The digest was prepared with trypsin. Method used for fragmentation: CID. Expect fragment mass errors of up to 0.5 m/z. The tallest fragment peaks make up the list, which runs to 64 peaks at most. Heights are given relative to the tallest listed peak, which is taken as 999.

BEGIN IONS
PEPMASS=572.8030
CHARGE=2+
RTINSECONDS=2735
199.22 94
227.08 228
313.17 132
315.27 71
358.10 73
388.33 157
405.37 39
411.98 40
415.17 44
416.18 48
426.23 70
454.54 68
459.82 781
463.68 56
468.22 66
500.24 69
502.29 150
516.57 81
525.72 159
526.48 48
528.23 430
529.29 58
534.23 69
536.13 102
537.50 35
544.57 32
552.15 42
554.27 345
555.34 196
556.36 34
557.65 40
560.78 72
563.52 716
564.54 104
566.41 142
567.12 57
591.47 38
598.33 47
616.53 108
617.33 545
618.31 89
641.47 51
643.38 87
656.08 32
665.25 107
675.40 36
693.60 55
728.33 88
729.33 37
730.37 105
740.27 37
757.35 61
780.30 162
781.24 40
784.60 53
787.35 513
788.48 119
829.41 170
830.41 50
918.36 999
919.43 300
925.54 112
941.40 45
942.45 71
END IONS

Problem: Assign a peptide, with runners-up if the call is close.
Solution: ILMGIDNPSGK
Estimated probability: 99%
Competing matches: none

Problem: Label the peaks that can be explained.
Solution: 199.22 [a2], 227.08 [b2], 358.10 [b3], 388.33 [y4], 415.17 [b4], 459.82 [y9^2], 502.29 [y5], 516.57 [y10^2], 528.23 [b5], 529.29 [b5+i], 563.52 [parent-H2O^2], 617.33 [y6], 618.31 [y6+i], 643.38 [b6], 730.37 [y7], 740.27 [b7-NH3], 757.35 [b7], 787.35 [y8], 788.48 [y8+i], 918.36 [y9], 919.43 [y9+i], 941.40 [b9]

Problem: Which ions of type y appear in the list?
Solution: y4, y5, y6, y7, y8, y9 and y10.

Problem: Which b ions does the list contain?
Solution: b2, b3, b4, b5, b6, b7 and b9.

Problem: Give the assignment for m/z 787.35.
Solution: For m/z 787.35, the assignment is y8: the last 8 residues (GIDNPSGK), charge 1+.

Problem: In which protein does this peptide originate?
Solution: Beta-glucosidase (SAMN02745229_02965, A0A1M6AHR0, Butyrivibrio fibrisolvens), residues 247 to 257.